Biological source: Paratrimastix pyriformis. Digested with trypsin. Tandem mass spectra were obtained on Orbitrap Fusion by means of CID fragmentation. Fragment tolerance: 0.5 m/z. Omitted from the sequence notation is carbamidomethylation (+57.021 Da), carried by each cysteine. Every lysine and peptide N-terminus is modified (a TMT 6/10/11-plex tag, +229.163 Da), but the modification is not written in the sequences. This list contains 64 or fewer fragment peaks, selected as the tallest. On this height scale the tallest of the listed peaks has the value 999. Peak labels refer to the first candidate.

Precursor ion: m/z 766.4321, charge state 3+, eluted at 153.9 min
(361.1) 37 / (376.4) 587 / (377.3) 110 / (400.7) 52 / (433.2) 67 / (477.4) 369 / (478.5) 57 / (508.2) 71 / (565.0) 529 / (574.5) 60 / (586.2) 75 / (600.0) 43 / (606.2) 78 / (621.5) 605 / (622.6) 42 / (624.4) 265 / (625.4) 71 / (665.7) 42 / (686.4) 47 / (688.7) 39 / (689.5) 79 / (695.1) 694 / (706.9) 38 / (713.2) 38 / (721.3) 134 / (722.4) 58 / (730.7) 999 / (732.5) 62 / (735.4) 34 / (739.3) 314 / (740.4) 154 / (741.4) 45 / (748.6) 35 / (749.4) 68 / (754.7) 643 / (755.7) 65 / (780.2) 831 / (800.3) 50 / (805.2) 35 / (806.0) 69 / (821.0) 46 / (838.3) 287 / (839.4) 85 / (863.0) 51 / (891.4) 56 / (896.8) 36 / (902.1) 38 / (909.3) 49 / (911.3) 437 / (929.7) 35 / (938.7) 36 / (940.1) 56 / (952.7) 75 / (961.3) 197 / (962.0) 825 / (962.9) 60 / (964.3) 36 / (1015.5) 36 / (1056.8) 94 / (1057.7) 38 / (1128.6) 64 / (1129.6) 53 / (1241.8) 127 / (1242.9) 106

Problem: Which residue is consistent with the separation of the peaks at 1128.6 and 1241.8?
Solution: The gap is 113.2, which matches leucine or isoleucine (L/I), residue mass 113.1.

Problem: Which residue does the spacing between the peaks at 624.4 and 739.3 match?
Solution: The spacing comes out at 114.9. That corresponds to aspartate (D), residue mass 115.0.

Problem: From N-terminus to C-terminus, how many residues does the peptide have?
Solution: 17 amino acid residues.

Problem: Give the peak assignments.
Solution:
ion	m/z
y1	376.4
y1 M+1	377.3
y2	477.4
y2 M+1	478.5
b9++	565.0
b10++	621.5
y3	624.4
y3 M+1	625.4
b11++	695.1
b12-H2O++ or y4-H2O	721.3
b12++	730.7
y4	739.3
y4 M+1	740.4
y11++	749.4
b13++	780.2
y5	838.3
y5 M+1	839.4
b15++	911.3
y16-H2O++ or b16++	961.3
b8	1015.5
y7	1056.8
y7 M+1	1057.7
b9	1128.6
b9 M+1	1129.6
b10	1241.8
b10 M+1	1242.9

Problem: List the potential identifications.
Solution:
* EAGLEASQLIFAVDFTK, probability 99%

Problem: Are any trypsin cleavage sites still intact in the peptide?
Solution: It has none.

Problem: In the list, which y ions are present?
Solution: y1, y2, y3, y4, y5, y7 and y11.

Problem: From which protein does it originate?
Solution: E3 ubiquitin-protein ligase RGLG4 (PAPYR_10711, A0ABQ8U5C4), residues 35 to 51.